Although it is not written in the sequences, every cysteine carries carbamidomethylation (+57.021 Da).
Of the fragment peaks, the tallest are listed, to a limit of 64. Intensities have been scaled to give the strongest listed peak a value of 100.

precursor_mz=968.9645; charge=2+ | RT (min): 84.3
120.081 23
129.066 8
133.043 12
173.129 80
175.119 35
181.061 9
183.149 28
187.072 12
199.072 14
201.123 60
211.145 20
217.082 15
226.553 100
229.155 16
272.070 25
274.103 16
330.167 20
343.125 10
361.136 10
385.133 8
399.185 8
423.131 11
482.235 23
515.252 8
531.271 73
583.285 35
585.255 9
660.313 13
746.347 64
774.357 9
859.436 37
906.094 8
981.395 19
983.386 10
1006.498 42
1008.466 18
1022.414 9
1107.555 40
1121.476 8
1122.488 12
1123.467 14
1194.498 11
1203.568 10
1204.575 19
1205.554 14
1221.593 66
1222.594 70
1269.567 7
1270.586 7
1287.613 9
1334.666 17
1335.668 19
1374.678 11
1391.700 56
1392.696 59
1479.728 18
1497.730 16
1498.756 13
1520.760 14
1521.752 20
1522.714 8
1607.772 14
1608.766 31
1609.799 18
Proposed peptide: SLESEGLNTFIYTGSYR
Reliability: 0.99
Could also be: none
Modifications: none
Calculated monoisotopic mass: 1935.9214 Da
Mass error: -3.6 ppm
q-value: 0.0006
Neutral mass: 1935.914 Da
Annotation:
120.081 23 Imm-F
129.066 8 ?
133.043 12 ?
173.129 80 a(2)
175.119 35 y(1)
181.061 9 ?
183.149 28 ?
187.072 12 int EG
199.072 14 int ES-H2O
201.123 60 b(2)
211.145 20 ?
217.082 15 int ES
226.553 100 ?
229.155 16 ?
272.070 25 ?
274.103 16 int SEG
330.167 20 b(3)
343.125 10 ?
361.136 10 ?
385.133 8 ?
399.185 8 b(4)-H2O
423.131 11 ?
482.235 23 y(4)
515.252 8 ?
531.271 73 ?
583.285 35 y(5)
585.255 9 b(6)-H2O
660.313 13 ?
746.347 64 y(6)
774.357 9 ?
859.436 37 y(7)
906.094 8 ?
981.395 19 ?
983.386 10 ?
1006.498 42 y(8)
1008.466 18 ?
1022.414 9 ?
1107.555 40 y(9)
1121.476 8 ?
1122.488 12 ?
1123.467 14 ?
1194.498 11 ?
1203.568 10 y(10)-H2O
1204.575 19 y(10)-NH3
1205.554 14 ?
1221.593 66 y(10)
1222.594 70 y(10) isotope
1269.567 7 ?
1270.586 7 ?
1287.613 9 ?
1334.666 17 y(11)
1335.668 19 y(11) isotope
1374.678 11 y(12)-NH3
1391.700 56 y(12)
1392.696 59 y(12) isotope
1479.728 18 ?
1497.730 16 ?
1498.756 13 ?
1520.760 14 y(13)
1521.752 20 y(13) isotope
1522.714 8 ?
1607.772 14 y(14)
1608.766 31 ?
1609.799 18 ?

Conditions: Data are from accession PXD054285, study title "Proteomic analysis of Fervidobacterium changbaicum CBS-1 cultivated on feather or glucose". Sample source (organism): Fervidobacterium changbaicum. Conditions of this sample: strain: CBS-1; genome: CP026721. Peptides were generated by digestion with trypsin. Spectra from Orbitrap Exploris 480.